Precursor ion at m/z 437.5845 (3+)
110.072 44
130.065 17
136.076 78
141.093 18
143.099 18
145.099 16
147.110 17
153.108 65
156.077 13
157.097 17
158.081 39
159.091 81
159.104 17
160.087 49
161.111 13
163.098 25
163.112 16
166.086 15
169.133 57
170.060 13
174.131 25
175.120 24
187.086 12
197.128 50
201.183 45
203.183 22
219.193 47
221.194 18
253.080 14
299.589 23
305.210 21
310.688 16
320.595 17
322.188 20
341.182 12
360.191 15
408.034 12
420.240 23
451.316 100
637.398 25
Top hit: SGVPVYAWK[+304.2054], probability 0.55; else anything else, probability 0.45
Observed mass: 1309.732 Da
Assigned peaks: y1 451.316; y2 637.398; b4 341.182; y2-NH3++ 310.688; int. PVY 360.191; immonium Y 136.076; immonium W 159.091

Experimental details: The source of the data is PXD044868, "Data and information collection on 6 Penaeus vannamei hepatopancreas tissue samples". The sample under study is from Penaeus vannamei. The sample: material: hepatopancreas; treatment: white spot syndrome virus infection; time: 12 h post infection. Peptides were generated by digestion with trypsin. Mass spectrometer: Q Exactive HF.